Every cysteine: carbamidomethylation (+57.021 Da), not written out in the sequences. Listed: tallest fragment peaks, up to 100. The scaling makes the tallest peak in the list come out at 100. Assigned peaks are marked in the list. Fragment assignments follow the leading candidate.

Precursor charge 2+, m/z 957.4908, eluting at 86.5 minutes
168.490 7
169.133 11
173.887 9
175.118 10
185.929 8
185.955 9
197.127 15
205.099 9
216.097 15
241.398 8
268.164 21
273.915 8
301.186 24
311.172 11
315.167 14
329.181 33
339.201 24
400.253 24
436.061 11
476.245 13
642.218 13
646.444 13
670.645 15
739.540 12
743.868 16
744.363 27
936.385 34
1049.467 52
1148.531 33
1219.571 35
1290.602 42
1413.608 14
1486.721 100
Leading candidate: unidentified
Precursor neutral mass: 1912.967 Da

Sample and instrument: Experimental condition: organism: bacterioplankton community (unclassified bacteria); material: seawater, 0.2-3 µm filter fraction (free-living bacteria); setting: coastal North Sea, 1 m depth, spring phytoplankton bloom; time: sampling day 7; time of day: 9 pm (late); fraction: gel slice 19. The digesting enzyme was trypsin. Fragmentation by HCD; spectra measured on Q Exactive.